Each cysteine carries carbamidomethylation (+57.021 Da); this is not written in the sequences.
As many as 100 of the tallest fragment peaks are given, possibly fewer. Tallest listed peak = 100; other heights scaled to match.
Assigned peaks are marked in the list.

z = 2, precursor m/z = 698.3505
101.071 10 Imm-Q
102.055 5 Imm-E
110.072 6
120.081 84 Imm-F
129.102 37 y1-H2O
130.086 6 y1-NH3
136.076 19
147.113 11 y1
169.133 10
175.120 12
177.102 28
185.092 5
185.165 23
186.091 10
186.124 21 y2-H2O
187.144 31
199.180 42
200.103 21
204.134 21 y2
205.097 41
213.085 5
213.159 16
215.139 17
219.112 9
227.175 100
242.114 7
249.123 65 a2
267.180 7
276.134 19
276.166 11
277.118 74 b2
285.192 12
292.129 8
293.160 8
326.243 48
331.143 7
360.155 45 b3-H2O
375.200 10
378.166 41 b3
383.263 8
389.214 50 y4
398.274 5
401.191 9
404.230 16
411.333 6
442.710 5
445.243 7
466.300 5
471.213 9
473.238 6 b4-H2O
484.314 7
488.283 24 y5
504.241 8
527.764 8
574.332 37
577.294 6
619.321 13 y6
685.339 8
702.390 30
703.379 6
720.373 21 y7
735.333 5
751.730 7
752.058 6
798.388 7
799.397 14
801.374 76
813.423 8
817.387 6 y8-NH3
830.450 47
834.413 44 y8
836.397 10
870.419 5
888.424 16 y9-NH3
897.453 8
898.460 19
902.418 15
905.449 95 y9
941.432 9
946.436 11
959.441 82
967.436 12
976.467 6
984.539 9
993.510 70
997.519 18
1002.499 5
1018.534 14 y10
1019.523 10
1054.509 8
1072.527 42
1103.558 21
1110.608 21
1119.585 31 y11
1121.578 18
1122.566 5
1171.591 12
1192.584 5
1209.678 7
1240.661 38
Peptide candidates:
#1 FETIANTMVGQGK [99%]
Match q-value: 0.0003
Species: Nematostella vectensis
Order not fixed by the main ion series: F1-E2, G10-Q11

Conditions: The biological material was derived from Nematostella vectensis. Digestion: trypsin. Recorded on Q Exactive. Fragments with a clear isotope pattern were recalculated as singly charged ions.